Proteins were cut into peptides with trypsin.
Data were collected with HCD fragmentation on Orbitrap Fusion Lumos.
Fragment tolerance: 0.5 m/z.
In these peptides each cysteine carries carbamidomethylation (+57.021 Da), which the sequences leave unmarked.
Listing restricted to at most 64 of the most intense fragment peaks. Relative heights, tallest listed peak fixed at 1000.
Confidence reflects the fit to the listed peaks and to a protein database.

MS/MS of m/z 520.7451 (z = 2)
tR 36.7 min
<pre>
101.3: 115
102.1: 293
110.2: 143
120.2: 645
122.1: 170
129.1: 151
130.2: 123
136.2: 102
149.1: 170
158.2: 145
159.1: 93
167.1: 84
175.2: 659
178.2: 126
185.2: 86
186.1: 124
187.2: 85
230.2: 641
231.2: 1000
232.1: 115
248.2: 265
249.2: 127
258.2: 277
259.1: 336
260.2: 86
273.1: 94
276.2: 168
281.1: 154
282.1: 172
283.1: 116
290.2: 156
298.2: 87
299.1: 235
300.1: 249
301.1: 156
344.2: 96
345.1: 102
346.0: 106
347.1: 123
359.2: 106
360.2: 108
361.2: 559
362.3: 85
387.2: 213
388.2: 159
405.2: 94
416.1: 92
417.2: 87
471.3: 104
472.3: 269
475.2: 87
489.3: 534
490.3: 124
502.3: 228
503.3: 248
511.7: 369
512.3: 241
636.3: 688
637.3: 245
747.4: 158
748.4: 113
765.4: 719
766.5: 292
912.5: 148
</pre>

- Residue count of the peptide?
  The peptide is 8 residues long.

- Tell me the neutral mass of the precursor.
  (m/z − 1.00728) × 2 = 1039.476 Da.

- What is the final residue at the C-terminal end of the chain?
  Arginine, R.

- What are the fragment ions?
  - y1+, 175.2
- y2+, 290.2
- y3+, 361.2
- y4+, 489.3
- y5+, 636.3
- y6+, 765.4
- y7+, 912.5
- b2+, 276.2
- b3+, 405.2
- y1-NH3+, 158.2
- y2-NH3+, 273.1
- y3-NH3+, 344.2
- y4-H2O+, 471.3
- y4-NH3+, 472.3
- y6-H2O+, 747.4
- b2-H2O+, 258.2
- b2-NH3+, 259.1
- b3-H2O+, 387.2
- a2+, 248.2
- parent-H2O++, 511.7
- Imm-F, 120.2
- y3+ iso1, 362.3
- y4+ iso1, 490.3
- y5+ iso1, 637.3
- y6+ iso1, 766.5

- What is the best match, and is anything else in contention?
  1. QFEFQADR | 99%

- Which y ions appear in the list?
  y1, y2, y3, y4, y5, y6 and y7.

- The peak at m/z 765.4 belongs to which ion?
  m/z 765.4 is y6+: the last 6 residues (EFQADR), charge 1+.